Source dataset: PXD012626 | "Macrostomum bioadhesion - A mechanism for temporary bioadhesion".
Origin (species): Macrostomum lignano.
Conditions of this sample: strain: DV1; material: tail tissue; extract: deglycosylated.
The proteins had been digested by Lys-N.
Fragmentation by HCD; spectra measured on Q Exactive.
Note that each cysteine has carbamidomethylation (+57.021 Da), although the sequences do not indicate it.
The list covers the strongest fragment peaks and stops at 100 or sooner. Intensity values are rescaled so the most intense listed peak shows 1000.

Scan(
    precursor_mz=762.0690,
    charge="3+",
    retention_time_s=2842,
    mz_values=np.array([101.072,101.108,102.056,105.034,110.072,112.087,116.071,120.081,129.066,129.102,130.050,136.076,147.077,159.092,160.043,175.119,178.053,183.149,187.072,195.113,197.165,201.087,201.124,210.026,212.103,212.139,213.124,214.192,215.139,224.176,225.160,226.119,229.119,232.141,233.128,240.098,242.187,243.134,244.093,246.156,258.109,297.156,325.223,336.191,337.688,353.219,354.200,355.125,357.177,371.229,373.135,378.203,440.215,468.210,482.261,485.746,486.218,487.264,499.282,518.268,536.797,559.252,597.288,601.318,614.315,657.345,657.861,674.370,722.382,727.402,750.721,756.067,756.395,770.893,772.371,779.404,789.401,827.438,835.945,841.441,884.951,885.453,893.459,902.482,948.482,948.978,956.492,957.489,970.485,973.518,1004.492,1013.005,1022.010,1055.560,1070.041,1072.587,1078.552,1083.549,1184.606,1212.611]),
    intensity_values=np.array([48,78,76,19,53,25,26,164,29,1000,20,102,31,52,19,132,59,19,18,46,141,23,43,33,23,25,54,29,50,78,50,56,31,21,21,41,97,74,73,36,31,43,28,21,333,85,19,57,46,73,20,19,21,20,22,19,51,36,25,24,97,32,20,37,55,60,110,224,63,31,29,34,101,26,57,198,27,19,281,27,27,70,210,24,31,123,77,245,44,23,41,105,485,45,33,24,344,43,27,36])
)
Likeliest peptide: KLEQDINELEVALDSANRAR [confident, 99%]
Molecular formula: C95H162N30O35
Theoretical neutral mass: 2283.1819 Da
Mass error: +1.4 ppm
Matched intensity: 68%
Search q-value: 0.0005
Termini: one end was not made by the enzyme
Ions assigned:
imm Q 101.072
a1+ 101.108
imm E 102.056
imm R-NH3 112.087
y1+ 175.119
int DI-CO 201.124
a2+ 214.192
int LE-CO 215.139
b2-H2O+ 224.176
b2-NH3+ 225.160
int DI 229.119
int EQ-H2O 240.098
b2+ 242.187
int LE 243.134
int QD 244.093
y2+ 246.156
int EQ 258.109
y6++ 337.688
b3-H2O+ 353.219
b3-NH3+ 354.200
int EQD-H2O 355.125
int QDI 357.177
b3+ 371.229
int EQD 373.135
b4-NH3+ 482.261
b8++ 485.746
int LEQD 486.218
y9++ 487.264
y10++ 536.797
b5-NH3+ 597.288
y11++ 601.318
b5+ 614.315
y6-NH3+ 657.345
y12++ 657.861
y6+ 674.370
y13++ 722.382
b6+ 727.402
precursor-H2O+++ 756.067
precursor-NH3+++ 756.395
y14-NH3++ 770.893
y7-NH3+ 772.371
y14++ 779.404
y7+ 789.401
y15-NH3++ 827.438
y15++ 835.945
b7+ 841.441
b16++ 884.951
y8-NH3+ 885.453
y16++ 893.459
y8+ 902.482
y17-H2O++ 948.482
y17-NH3++ 948.978
y9-NH3+ 956.492
y17++ 957.489
b8+ 970.485
y9+ 973.518
y18-H2O++ 1013.005
y18++ 1022.010
y19-NH3++ 1070.041
y10+ 1072.587
y19++ 1078.552
y11-NH3+ 1184.606
b10+ 1212.611